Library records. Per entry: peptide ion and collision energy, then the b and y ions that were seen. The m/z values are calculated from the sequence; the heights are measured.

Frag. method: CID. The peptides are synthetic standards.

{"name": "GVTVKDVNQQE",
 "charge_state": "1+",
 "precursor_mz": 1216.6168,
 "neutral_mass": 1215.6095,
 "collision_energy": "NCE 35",
 "masses": [485.308, 518.221, 600.335, 617.289, 699.404, 732.316, 813.446, 860.411, 941.505, 959.479, 1060.527, 1069.564, 1159.595],
 "heights": [0.090, 0.010, 0.340, 0.040, 0.900, 0.050, 0.380, 0.700, 0.560, 0.270, 0.520, 1.000, 0.020],
 "assignment": ["b5", "y4", "b6", "y5", "b7", "y6", "b8", "y7", "b9", "y8", "y9", "b10", "y10"]}

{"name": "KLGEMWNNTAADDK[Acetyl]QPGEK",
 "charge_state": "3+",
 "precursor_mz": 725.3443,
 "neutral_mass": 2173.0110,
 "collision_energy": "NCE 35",
 "masses": [276.155, 299.208, 333.177, 364.701, 422.214, 428.250, 430.230, 479.727, 487.232, 515.246, 537.755, 550.765, 558.288, 559.291, 573.274, 601.288, 608.793, 658.310, 666.306, 715.331, 728.394, 745.370, 808.371, 843.421, 859.413, 872.902, 949.939, 958.448, 966.923, 973.456, 1014.460, 1029.485, 1074.504, 1100.522, 1145.541, 1201.570, 1216.578, 1331.605, 1446.632, 1616.737],
 "heights": [0.020, 0.010, 0.020, 0.020, 0.030, 0.040, 0.770, 0.080, 0.020, 0.140, 0.090, 0.060, 0.160, 0.080, 0.100, 0.030, 0.100, 0.050, 0.150, 0.170, 0.010, 0.030, 0.190, 0.120, 0.040, 1.000, 0.030, 0.280, 0.030, 0.030, 0.320, 0.340, 0.050, 0.120, 0.110, 0.010, 0.040, 0.020, 0.010, 0.010],
 "assignment": ["y2", "b3", "y3", "y6++", "y7++", "b4", "y4", "y8++", "b8++", "y9++", "b9++", "y10++", "y5", "b5", "b10++", "y11++", "b11++", "y12++", "b12++", "y13++", "y6", "b6", "y14++", "y7", "b7", "b15++", "b17++", "y8", "y17++", "b8", "b18++", "y9", "b9", "y10", "b10", "y11", "b11", "b12", "b13", "b14"]}

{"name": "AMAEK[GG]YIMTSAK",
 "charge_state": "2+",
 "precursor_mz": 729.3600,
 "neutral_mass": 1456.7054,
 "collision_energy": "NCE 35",
 "masses": [218.150, 274.122, 305.182, 325.681, 403.165, 406.230, 407.212, 526.749, 528.281, 537.270, 592.803, 620.789, 628.321, 645.302, 650.354, 656.307, 693.841, 808.366, 813.417, 921.450, 1052.490, 1055.555, 1153.538, 1184.598, 1240.570, 1255.635, 1311.607],
 "heights": [0.030, 0.030, 0.100, 0.010, 0.040, 0.210, 0.020, 0.020, 0.120, 0.380, 0.120, 0.040, 1.000, 0.190, 0.370, 0.020, 0.150, 0.110, 0.580, 0.200, 0.160, 0.230, 0.090, 0.100, 0.050, 0.130, 0.070],
 "assignment": ["y2", "b3", "y3", "y6++", "b4", "y4", "y7++", "b8++", "y8++", "y5", "y9++", "b10++", "y10++", "b5", "y6", "b11++", "y11++", "b6", "y7", "b7", "b8", "y8", "b9", "y9", "b10", "y10", "b11"]}

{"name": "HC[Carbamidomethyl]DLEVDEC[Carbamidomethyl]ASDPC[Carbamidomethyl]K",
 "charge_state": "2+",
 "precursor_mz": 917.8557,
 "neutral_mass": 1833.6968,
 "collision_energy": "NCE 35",
 "masses": [298.097, 307.143, 404.196, 413.124, 519.223, 526.208, 606.255, 655.250, 677.292, 754.319, 837.323, 849.326, 869.346, 966.366, 998.388, 1081.392, 1158.419, 1180.461, 1229.456, 1309.504, 1316.488, 1422.588, 1431.515, 1537.615, 1688.599, 1697.645],
 "heights": [0.080, 0.040, 0.540, 0.070, 0.030, 0.090, 0.050, 0.190, 0.070, 0.180, 0.130, 0.080, 0.300, 0.280, 0.110, 0.380, 0.060, 0.300, 0.090, 0.190, 0.060, 0.190, 1.000, 0.300, 0.020, 0.100],
 "assignment": ["b2", "y2", "y3", "b3", "y4", "b4", "y5", "b5", "y6", "b6", "y7", "y14++", "b7", "y8", "b8", "y9", "b9", "y10", "b10", "y11", "b11", "y12", "b12", "y13", "b14", "y14"]}

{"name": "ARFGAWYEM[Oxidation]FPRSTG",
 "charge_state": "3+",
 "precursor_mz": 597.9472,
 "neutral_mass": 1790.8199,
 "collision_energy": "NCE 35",
 "masses": [228.146, 259.140, 264.119, 332.674, 345.180, 375.214, 406.192, 420.220, 426.711, 432.235, 470.713, 491.233, 503.272, 517.273, 552.245, 564.750, 638.284, 645.285, 664.341, 680.803, 686.811, 689.352, 709.314, 764.861, 782.848, 808.377, 811.377, 852.415, 858.901, 860.899, 940.419, 981.458, 1103.483, 1128.493, 1275.562],
 "heights": [0.030, 0.100, 0.010, 0.120, 0.050, 0.020, 0.190, 0.120, 0.160, 0.040, 0.120, 0.250, 0.140, 0.880, 0.350, 0.760, 1.000, 0.060, 0.500, 0.010, 0.180, 0.310, 0.020, 0.320, 0.040, 0.200, 0.310, 0.170, 0.050, 0.030, 0.090, 0.110, 0.020, 0.070, 0.030],
 "assignment": ["b2", "y5++", "y3", "y6++", "b6++", "b3", "y7++", "y4", "b7++", "b4", "y8++", "b8++", "b5", "y5", "y9++", "b9++", "b10++", "y10++", "y6", "y11++", "b11++", "b6", "y12++", "b12++", "y13++", "b13++", "y7", "b7", "b14++", "y14++", "y8", "b8", "y9", "b9", "b10"]}

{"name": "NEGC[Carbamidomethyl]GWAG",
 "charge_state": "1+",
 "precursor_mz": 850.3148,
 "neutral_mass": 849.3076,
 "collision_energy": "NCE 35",
 "masses": [244.093, 301.114, 461.145, 518.166, 550.208, 607.229, 704.246, 736.272, 775.283],
 "heights": [0.019, 0.037, 0.259, 0.130, 0.093, 0.407, 1.000, 0.093, 0.871],
 "assignment": ["b2", "b3", "b4", "b5", "y5", "y6", "b6", "y7", "b7"]}